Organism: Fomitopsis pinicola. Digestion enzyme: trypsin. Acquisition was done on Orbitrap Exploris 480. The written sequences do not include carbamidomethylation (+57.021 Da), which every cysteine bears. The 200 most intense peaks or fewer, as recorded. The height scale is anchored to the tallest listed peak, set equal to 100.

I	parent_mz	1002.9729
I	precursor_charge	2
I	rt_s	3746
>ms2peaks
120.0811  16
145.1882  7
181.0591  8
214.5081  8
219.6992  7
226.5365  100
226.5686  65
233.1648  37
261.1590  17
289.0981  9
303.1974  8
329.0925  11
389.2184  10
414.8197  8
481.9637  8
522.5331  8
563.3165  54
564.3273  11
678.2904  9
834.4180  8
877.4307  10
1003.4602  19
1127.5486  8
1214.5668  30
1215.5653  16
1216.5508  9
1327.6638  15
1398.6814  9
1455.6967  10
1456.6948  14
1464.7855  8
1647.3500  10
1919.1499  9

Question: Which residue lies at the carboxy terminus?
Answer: The residue is lysine (K).

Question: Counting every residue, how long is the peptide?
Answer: The peptide is 18 residues long.

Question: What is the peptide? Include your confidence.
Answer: FIECGAISSYNAEPYGVK, probability 0.99

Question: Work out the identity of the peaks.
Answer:
| m/z | ion |
|---|---|
| 120.0811 | imm(F) |
| 233.1648 | a2 |
| 261.1590 | b2 |
| 289.0981 | int CGA |
| 303.1974 | y3 |
| 563.3165 | y5 |
| 678.2904 | b6 |
| 877.4307 | y8 |
| 1127.5486 | y10 |
| 1214.5668 | y11 |
| 1215.5653 | y11 13C |
| 1327.6638 | y12 |
| 1398.6814 | y13 |
| 1455.6967 | y14 |
| 1456.6948 | y14 13C |